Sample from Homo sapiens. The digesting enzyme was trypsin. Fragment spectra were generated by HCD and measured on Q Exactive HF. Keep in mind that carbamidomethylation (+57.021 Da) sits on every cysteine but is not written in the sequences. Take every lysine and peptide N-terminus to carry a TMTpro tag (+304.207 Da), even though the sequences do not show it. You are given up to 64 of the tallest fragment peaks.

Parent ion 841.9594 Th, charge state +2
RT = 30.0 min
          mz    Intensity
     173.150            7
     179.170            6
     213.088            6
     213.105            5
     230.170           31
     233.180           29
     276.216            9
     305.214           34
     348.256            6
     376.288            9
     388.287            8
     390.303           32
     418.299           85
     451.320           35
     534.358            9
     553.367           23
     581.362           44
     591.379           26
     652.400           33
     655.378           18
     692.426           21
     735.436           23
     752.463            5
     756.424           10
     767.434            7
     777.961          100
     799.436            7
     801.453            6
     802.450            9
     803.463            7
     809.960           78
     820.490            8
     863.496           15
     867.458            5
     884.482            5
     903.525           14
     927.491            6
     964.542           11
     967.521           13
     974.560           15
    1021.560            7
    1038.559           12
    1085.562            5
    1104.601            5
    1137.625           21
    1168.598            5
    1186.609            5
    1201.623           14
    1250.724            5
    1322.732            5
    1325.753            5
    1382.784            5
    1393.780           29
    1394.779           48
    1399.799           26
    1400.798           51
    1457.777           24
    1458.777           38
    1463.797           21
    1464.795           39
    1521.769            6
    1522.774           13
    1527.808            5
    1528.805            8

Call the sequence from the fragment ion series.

The neutral mass calculated from the precursor m/z 841.9594 and charge 2+ is 1681.904 Da.

Reading the y ions from the C-terminus, with water plus a proton (19.018) as the start:
y1 451.320: +432.302 = K(+304.21)
y3 655.378: +204.058 = possibly G + M(+15.99)
y4 756.424: +101.046 = T
y5 884.482: +128.058 = Q
Remainder from the last y ion to MH+: 798.43 = unidentified residues

In the b series, reading runs from the N-terminus and begins at a proton (1.007):
b1 418.299: +417.292 = L/I with the terminal +304.21
b2 581.362: +163.063 = Y
b3 652.400: +71.038 = A
b4 799.436: +147.036 = M(+15.99)
b5 927.491: +128.055 = Q
b7 1085.562: +158.071 = possibly A + S, or G + T
Gap between the last b ion and the whole peptide (MH+, less water): 579.34 = possibly K(+304.21) + M(+15.99)

Given the precursor mass, the b ion at 1085.562 and the y ion at 655.378 break bonds that are 57.02 apart: G
Given the precursor mass, the b ion at 1085.562 and the y ion at 451.320 break bonds that are 147.04 apart: M(+15.99)

The peptide LYAM[Oxidation]QTGM[Oxidation]K is the match, with a theoretical mass of 1681.903 Da. The masses do not tell L from I, so that choice is not read from the ladders.

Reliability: 0.99
Peaks accounted for: 451.320 y1; 655.378 y3; 756.424 y4; 884.482 y5; 418.299 b1; 581.362 b2; 652.400 b3; 799.436 b4; 927.491 b5; 1085.562 b7; 534.358 y2-CH4SO; 591.379 y3-CH4SO; 692.426 y4-CH4SO; 820.490 y5-CH4SO; 867.458 y5-NH3; 967.521 y6-CH4SO; 1038.559 y7-CH4SO; 1201.623 y8-CH4SO; 735.436 b4-CH4SO; 863.496 b5-CH4SO; 964.542 b6-CH4SO; 1021.560 b7-CH4SO; 1168.598 b8-CH4SO; 390.303 a1; 553.367 a2; 809.960 parent-CH4SO 2+; 305.214 tag ion